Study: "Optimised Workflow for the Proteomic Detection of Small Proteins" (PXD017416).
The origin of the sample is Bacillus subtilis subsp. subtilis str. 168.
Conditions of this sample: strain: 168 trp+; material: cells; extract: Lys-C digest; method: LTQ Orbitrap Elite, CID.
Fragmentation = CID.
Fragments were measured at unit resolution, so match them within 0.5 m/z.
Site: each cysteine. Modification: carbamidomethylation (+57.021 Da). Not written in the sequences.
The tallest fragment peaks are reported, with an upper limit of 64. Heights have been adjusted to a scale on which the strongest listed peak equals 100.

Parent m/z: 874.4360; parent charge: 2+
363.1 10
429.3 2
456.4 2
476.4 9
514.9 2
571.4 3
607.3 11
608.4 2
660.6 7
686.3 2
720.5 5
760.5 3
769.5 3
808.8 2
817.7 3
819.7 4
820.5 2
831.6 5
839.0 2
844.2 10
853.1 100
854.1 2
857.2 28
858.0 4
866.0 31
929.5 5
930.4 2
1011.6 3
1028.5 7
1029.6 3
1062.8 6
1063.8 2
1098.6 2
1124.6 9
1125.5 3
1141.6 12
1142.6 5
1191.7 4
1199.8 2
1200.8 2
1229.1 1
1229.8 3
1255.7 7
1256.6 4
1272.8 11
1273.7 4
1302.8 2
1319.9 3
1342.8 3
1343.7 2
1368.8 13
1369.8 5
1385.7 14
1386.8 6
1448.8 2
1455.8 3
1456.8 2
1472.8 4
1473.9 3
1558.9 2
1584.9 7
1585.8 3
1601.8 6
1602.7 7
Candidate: [Carbamyl]-ANAEQESRVLMLSEK (confidence 0.85)
Formula: C71H122N22O27S
Theoretical neutral mass: 1746.8570 Da
Precursor mass error: +0.2 ppm
Source protein: Iron-sulfur cluster assembly protein SufD (sufD, O32165)
Location: 344-358
Organism: Bacillus subtilis
Order not fixed by the main ion series: A1-N2, S7-R8
Annotation:
- 1385.7: b12
- 1368.8: b12-NH3
- 1141.6: b10
- 1272.8: b11
- 607.3: y5
- 363.1: y3
- 1124.6: b10-NH3
- 476.4: y4
- 1255.7: b11-NH3
- 1028.5: b9
- 1584.9: b14-NH3
- 1602.7: b14 M+1
- 660.6: y11++
- 1062.8: y9
- 1601.8: b14
- 1386.8: b12 M+1
- 720.5: y6
- 929.5: b8
- 1369.8: b12-NH3 M+1
- 1142.6: b10 M+1
- 1273.7: b11 M+1
- 1472.8: b13
- 1256.6: b11-NH3 M+1
- 1191.7: y10
- 819.7: y7
- 1455.8: b13-NH3
- 1585.8: b14-NH3 M+1
- 1319.9: y11
- 760.5: y13++
- 1011.6: b9-NH3
- 1029.6: b9 M+1
- 1125.5: b10-NH3 M+1
- 1473.9: b13 M+1
- 608.4: y5 M+1
- 1448.8: y12
- 820.5: y7 M+1
- 1063.8: y9 M+1
- 1456.8: b13-NH3 M+1
- 686.3: b6
- 429.3: b4
- 930.4: b8 M+1